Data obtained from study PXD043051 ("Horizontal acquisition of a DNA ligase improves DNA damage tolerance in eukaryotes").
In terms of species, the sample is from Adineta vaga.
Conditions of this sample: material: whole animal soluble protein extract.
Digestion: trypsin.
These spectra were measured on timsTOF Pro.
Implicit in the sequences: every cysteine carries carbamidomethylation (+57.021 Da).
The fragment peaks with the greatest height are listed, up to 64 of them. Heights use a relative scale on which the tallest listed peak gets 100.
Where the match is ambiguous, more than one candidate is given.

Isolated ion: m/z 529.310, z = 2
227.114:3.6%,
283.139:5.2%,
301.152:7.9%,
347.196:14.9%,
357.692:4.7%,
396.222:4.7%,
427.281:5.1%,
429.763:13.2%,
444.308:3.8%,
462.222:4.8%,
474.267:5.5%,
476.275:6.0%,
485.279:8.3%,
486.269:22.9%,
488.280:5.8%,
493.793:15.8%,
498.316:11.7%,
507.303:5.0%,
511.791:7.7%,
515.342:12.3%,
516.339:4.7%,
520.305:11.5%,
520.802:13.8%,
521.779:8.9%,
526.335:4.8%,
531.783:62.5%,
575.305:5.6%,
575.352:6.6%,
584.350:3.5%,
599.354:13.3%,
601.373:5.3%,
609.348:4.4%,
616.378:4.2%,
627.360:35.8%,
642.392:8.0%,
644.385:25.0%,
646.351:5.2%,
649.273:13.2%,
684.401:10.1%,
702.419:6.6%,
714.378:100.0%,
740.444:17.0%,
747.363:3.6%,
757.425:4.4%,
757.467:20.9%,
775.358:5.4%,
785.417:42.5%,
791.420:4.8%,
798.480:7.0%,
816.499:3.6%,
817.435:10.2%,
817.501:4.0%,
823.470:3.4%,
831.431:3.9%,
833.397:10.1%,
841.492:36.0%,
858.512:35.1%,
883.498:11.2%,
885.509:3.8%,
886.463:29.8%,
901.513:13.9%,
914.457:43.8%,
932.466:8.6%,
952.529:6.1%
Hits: {"AQTIEALRR": 0.99}
Modifications: none | Explained intensity: 35%
Peak labels: 283.139 [b3-H2O], 301.152 [b3], 396.222 [b4-H2O], 427.281 [y3-NH3], 429.763 [y7++], 444.308 [y3], 485.279 [y8-NH3++], 493.793 [y8++], 498.316 [y4-NH3], 515.342 [y4], 520.305 [precursor-H2O++], 520.802 [precursor-NH3++], 627.360 [y5-NH3], 644.385 [y5], 740.444 [y6-NH3], 757.467 [y6], 841.492 [y7-NH3], 858.512 [y7], 883.498 [b8]